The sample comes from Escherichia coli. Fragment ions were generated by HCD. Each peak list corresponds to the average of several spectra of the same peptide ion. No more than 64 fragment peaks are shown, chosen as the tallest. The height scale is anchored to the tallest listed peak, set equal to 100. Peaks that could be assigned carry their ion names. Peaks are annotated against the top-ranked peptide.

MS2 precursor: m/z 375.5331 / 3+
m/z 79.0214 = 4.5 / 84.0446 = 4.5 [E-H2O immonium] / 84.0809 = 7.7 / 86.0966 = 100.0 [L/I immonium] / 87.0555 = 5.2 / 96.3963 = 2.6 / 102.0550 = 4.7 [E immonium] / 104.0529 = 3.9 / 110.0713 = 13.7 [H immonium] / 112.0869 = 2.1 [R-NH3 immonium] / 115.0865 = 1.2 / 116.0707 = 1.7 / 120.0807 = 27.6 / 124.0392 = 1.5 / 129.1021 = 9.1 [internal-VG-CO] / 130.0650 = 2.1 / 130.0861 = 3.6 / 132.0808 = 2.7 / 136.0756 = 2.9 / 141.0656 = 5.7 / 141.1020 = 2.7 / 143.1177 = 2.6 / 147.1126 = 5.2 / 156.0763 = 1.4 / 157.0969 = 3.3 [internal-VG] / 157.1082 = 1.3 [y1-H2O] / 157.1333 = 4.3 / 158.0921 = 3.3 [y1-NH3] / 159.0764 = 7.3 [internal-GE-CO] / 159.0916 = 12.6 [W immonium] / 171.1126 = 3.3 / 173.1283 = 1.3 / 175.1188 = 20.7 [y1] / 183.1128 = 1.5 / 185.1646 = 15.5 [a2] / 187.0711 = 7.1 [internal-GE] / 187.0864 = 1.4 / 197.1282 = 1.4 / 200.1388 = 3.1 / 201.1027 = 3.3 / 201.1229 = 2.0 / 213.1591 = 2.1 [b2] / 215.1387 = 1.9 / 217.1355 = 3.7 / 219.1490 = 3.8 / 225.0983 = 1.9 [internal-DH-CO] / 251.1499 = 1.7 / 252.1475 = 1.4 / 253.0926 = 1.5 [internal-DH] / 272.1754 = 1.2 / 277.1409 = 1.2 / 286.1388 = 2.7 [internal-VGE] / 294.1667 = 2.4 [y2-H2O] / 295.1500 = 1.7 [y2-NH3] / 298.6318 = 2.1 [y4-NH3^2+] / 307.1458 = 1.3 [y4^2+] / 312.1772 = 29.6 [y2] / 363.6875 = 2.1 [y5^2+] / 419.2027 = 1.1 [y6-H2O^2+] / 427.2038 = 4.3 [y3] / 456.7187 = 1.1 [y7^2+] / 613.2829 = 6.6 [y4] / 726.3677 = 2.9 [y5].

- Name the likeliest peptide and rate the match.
  LVGELWDHR [0.99]

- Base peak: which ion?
  The ion at m/z 86.0966 is L/I immonium, corresponding to the immonium ion of leucine or isoleucine.

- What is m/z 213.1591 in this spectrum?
  m/z 213.1591 represents b2, namely the first 2 residues (LV), charge 1+.

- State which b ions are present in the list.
  b2.